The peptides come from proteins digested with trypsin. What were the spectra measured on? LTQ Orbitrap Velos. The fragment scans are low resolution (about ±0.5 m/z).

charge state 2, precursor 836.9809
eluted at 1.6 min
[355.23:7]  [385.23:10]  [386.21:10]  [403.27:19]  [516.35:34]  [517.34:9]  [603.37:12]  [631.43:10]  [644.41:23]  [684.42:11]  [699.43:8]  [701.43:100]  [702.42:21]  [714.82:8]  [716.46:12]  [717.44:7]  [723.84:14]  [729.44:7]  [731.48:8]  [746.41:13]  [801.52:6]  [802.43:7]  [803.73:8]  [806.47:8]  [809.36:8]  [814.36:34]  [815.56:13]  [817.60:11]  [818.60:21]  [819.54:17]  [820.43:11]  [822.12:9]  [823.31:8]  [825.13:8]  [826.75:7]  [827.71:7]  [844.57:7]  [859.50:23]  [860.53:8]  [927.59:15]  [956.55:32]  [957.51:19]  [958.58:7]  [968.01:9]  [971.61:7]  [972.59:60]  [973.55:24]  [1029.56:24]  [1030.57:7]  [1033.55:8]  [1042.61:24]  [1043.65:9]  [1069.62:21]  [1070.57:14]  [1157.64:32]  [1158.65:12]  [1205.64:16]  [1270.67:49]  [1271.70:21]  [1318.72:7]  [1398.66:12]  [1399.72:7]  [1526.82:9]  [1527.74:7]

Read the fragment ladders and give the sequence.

Since the precursor at m/z 836.9809 has charge 2+, its neutral mass is 1671.947 Da.

y ladder as read from the C-terminus, with water plus a proton (19.018) as the base:
y? 403.27: +384.25 = a gap that this step does not resolve
y? 516.35: +113.08 = L/I
y? 644.41: +128.06 = K/Q
y? 701.43: +57.02 = G
y? 814.36: +112.93 = L/I
y? 927.59: +113.23 = L/I
y? 1042.61: +115.02 = D
y? 1205.64: +163.03 = Y
y? 1318.72: +113.08 = L/I
From: last y ion; to: whole peptide (MH+); difference: 354.23 = a gap that this step does not resolve

b-ion series, N-terminus onward, starting at 1.007 (a proton):
b? 355.23: +354.22 = a gap that this step does not resolve
b? 631.43: +276.20 = a gap consistent with E + F, or E + M(+15.99), or L/I + Y
b? 746.41: +114.98 = D
b? 859.50: +113.09 = L/I
b? 972.59: +113.09 = L/I
b? 1029.56: +56.97 = G
b? 1157.64: +128.08 = K/Q
b? 1270.67: +113.03 = L/I
b? 1398.66: +127.99 = K/Q
b? 1526.82: +128.16 = K/Q
Final b -> MH+ less water: 128.12 = K/Q

These singly charged ions give only part of the sequence: <gap 354.22>LYDLLG(K/Q)L(K/Q)(K/Q)(K/Q). Leu and Ile weigh the same, so both are written L.

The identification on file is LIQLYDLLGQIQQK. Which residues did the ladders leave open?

- LIQ: calculated 354.227, observed 354.22
Its calculated mass is 1671.956 Da, and the precursor gives 1671.947.

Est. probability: 0.99
Assignments:
355.23,b(3)
385.23,y(3)-H2O
386.21,y(3)-NH3
403.27,y(3)
516.35,y(4)
517.34,y(4) iso1
603.37,a(5) or y(10)(2+)
631.43,b(5)
644.41,y(5)
684.42,y(6)-NH3
701.43,y(6)
702.42,y(6) iso1
714.82,y(12)-H2O(2+)
723.84,y(12)(2+)
729.44,b(6)-NH3
746.41,b(6)
814.36,y(7)
859.50,b(7)
860.53,b(7) iso1
927.59,y(8)
972.59,b(8)
973.55,b(8) iso1
1029.56,b(9)
1030.57,b(9) iso1
1042.61,y(9)
1043.65,y(9) iso1
1157.64,b(10)
1158.65,b(10) iso1
1205.64,y(10)
1270.67,b(11)
1271.70,b(11) iso1
1318.72,y(11)
1398.66,b(12)
1399.72,b(12) iso1
1526.82,b(13)
1527.74,b(13) iso1